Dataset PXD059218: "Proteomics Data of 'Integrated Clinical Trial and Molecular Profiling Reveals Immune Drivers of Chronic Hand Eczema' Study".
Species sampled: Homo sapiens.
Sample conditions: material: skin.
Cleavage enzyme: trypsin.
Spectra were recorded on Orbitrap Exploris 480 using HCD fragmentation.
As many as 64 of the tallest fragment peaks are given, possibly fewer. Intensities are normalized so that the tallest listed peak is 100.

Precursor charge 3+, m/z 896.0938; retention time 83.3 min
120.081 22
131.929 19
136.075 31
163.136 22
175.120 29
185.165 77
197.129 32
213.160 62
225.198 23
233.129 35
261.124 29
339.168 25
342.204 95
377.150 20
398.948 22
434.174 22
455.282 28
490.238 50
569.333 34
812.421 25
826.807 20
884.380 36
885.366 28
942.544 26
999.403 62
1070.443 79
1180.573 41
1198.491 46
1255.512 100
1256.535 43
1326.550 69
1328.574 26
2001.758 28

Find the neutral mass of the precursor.
Taking the proton mass 1.00728 off the m/z and then multiplying by 3 gives 2685.260 Da.

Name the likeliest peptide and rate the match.
VIEINPYLLGTM(+15.99)AGGAADC(+57.02)SFWER - 99%

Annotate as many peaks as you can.
175.12 = y1; 490.24 = y3; 884.38 = y6; 999.40 = y7; 1070.44 = y8; 1198.49 = y10; 1255.51 = y11; 1326.55 = y12; 213.16 = b2; 342.20 = b3; 455.28 = b4; 569.33 = b5; 942.54 = b8; 434.17 = y6-NH3^2; 812.42 = b7-NH3; 185.17 = a2; 233.13 = int(PY-CO); 261.12 = int(PY); 377.15 = int(GTM(+15.99)A); 120.08 = imm F; 136.08 = imm Y

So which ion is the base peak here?
The peak at m/z 1255.512 is assigned to y11, which represents the last 11 residues (GGAADCSFWER), charge 1+.

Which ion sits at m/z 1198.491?
Ion y10 is the peak at m/z 1198.491: the last 10 residues (GAADCSFWER), charge 1+.

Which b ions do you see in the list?
b2, b3, b4, b5 and b8.

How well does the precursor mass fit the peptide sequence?
The calculated value is m/z 896.0928, and the resulting error is +1.1 ppm.